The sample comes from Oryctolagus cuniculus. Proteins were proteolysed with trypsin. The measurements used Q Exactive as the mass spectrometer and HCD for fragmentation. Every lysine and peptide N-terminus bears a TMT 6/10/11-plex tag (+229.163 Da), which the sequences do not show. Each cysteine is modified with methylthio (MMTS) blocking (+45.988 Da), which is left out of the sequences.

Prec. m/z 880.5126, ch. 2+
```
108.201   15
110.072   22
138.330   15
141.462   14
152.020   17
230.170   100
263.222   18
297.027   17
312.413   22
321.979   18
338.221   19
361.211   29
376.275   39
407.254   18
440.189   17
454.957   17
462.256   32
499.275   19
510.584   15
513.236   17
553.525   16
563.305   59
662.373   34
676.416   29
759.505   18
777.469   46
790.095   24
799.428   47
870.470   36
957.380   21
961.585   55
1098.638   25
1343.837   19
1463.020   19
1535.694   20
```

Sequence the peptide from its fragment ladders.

Charge 2+ and m/z 880.5126 put the neutral mass of the precursor at 1759.011 Da.

y ladder as read from the C-terminus, with water plus a proton (19.018) as the base:
y1 376.275: +357.257 = K(+229.16)
y? 676.416: +300.141 = possibly H + Y, or N + W
y? 777.469: +101.053 = T
y? 961.585: +184.116 = possibly A + L/I
y? 1098.638: +137.053 = H
What remains between the final y ion and the whole peptide (MH+)? 661.38 = a gap, left open

With a proton (1.007) as the starting point, the b ladder from the N-terminus reads:
b1 361.211: +360.204 = M with the terminal +229.16
b2 462.256: +101.045 = T
b3 563.305: +101.049 = T
b4 662.373: +99.068 = V
b5 799.428: +137.055 = H
b6 870.470: +71.042 = A

From b 870.470, y 777.469 and the neutral mass: 113.09 = L/I

Reading, N- to C-terminus: MTTVHALT<300.141>K (unresolved stretches are given as masses). L stands for leucine or isoleucine, which have the same mass.

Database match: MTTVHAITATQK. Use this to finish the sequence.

The gap of 300.141 is ATQ, calculated 300.143.
The peptide's calculated mass is 1759.007 Da.

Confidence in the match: 99%
Peak assignments: 110.072 immonium H, 230.170 cleaved tag, 361.211 b1, 376.275 y1, 462.256 b2, 563.305 b3, 662.373 b4, 676.416 y4, 777.469 y5, 799.428 b5, 870.470 b6, 961.585 y7, 1098.638 y8